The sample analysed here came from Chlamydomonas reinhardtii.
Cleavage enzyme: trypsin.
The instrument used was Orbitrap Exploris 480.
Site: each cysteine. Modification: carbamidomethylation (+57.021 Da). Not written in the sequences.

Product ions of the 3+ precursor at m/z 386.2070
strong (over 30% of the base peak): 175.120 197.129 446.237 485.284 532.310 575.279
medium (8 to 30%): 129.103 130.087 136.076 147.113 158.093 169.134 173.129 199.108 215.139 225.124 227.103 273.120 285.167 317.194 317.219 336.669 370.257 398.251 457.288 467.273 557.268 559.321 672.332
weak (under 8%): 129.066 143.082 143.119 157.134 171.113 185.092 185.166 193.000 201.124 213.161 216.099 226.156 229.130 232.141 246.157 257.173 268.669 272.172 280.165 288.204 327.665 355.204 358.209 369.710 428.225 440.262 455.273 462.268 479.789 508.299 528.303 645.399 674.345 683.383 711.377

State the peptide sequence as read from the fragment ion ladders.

For precursor m/z 386.2070 and charge 3+: neutral mass 1155.599 Da.

Here is the y series, read from the C-terminus and starting from water plus a proton (19.018):
y1 175.120: +156.102 = R
y2 246.157: +71.037 = A
y3 317.194: +71.037 = A
y4 446.237: +129.043 = E
y5 575.279: +129.042 = E
y6 672.332: +97.053 = P
Gap from the last y ion to MH+: 484.27 = an unresolved gap

b ions: N-terminus first, starting mass one proton (1.007):
b ion 285.167: +284.160 = tentatively Q + R, order unknown
b ion 398.251: +113.084 = L/I
b ion 485.284: +87.033 = S
b ion 711.377: +226.093 = tentatively E + P, order unknown

Putting the steps together: {284.160}LSPEEAAR. This is not a full sequence. Leu and Ile weigh the same, so both are written L.

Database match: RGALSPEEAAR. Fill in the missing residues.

The gap of 284.160 is RGA, calculated 284.160.
The whole peptide comes to 1155.600 Da, against 1155.599 measured.

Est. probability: 0.99
Peak labels: 175.12 [y1] | 485.28 [b5] | 446.24 [y4] | 575.28 [y5] | 398.25 [b4] | 457.29 [a5] | 467.27 [b5-H2O] | 672.33 [y6] | 336.67 [y6(2+)] | 370.26 [a4] | 173.13 [int LS-CO] | 317.19 [y3] | 557.27 [y5-H2O] | 285.17 [b3] | 158.09 [y1-NH3] | 199.11 [int PE-CO] | 227.10 [int PE] | 246.16 [y2] | 129.07 [int GA] | 143.08 [int AA] | 257.17 [a3] | 229.13 [y2-NH3] | 428.23 [y4-H2O] | 327.67 [y6-H2O(2+)] | 711.38 [b7] | 683.38 [a7] | 185.09 [int SP] | 201.12 [int LS]